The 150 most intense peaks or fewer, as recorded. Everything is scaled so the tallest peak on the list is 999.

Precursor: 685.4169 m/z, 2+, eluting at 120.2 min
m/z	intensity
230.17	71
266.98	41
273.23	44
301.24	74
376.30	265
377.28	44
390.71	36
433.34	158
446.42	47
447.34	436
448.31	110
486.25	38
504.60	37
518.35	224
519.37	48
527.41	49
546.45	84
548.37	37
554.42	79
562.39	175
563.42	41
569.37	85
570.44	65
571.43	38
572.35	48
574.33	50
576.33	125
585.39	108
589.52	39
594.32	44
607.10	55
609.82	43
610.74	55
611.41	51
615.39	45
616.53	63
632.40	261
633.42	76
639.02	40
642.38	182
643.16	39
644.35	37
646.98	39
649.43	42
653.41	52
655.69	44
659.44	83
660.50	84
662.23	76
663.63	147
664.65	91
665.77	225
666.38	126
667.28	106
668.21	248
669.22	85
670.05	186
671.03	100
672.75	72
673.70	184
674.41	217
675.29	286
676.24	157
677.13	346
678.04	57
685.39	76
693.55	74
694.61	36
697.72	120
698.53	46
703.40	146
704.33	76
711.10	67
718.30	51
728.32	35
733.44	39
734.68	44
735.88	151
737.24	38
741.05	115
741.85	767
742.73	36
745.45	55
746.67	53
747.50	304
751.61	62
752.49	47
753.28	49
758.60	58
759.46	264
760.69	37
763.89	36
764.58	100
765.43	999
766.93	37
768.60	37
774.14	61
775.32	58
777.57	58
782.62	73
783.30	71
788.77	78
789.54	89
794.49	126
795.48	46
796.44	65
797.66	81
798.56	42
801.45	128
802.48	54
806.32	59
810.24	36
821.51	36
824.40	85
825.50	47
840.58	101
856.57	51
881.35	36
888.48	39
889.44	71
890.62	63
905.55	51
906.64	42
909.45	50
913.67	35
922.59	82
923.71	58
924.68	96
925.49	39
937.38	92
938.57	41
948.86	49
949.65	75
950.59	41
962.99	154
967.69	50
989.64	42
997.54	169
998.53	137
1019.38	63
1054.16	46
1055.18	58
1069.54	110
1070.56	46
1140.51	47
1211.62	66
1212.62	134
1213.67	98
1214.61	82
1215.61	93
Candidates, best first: {"[TMT6plex]-AFQTFLGK[TMT6plex]": "good, 90%"}
Intensity explained: 12%; Bonds covered: 7 of 7; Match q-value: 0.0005; Taxon: Homo sapiens; Measured neutral mass: 1368.819 Da; Order not shown by the fragments: none
Fragment ions: y1 376.30, y2 433.34, y5 794.49, b3 576.33, y7 1069.54, b6 937.38, b5 824.40, y3 546.45, b4-H2O 659.44, y6 922.59, b1 301.24, y4 693.55, y6 isotope 923.71, b5 isotope 825.50, y7 isotope 1070.56, y5 isotope 795.48, y1 isotope 377.28, a1 273.23, b6 isotope 938.57, a3 548.37, y4 isotope 694.61

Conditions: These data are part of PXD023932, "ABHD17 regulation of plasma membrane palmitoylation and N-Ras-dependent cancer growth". The sample originates from Homo sapiens. The sample: strain: OCI-AML3; material: cells. Digestion protease: trypsin. Fragmentation used: CID. Low-resolution MS/MS; allow 0.5 m/z on fragment masses.